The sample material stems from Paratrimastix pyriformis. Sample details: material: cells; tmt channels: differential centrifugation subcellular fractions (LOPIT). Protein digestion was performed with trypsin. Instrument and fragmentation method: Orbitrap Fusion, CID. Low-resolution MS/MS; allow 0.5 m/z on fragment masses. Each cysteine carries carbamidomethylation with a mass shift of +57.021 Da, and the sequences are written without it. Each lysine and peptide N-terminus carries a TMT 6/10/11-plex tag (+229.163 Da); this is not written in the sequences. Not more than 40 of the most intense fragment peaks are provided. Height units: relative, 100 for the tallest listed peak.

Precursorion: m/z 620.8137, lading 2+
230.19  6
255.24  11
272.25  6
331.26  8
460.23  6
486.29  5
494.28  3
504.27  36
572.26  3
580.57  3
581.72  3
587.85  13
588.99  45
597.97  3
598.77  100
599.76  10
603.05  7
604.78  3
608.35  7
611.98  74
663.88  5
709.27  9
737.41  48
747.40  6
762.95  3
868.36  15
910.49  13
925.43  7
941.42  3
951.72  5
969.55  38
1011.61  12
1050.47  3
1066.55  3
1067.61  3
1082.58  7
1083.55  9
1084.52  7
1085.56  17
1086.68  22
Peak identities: 255.24: y2-NH3, 272.25: y2, 331.26: b1, 486.29: y4-H2O, 494.28: b2, 504.27: y4, 608.35: b3, 611.98: precursor-H2O++, 737.41: b4, 747.40: y6, 868.36: b5, 910.49: y7, 941.42: a6, 969.55: b6, 1066.55: b7
Sequence: TYNEMTPR - near certain
Chemical formula: C50[13C]4H86N13[15N]O17S
Theoretical neutral mass: 1239.6121 Da
Backbone bonds with an ion: 7 of 7
Source protein: Lupus brain antigen (PAPYR_5021, A0ABQ8UKL9)
Organism: Paratrimastix pyriformis
Observed mass: 1239.613 Da
Order taken from the database: none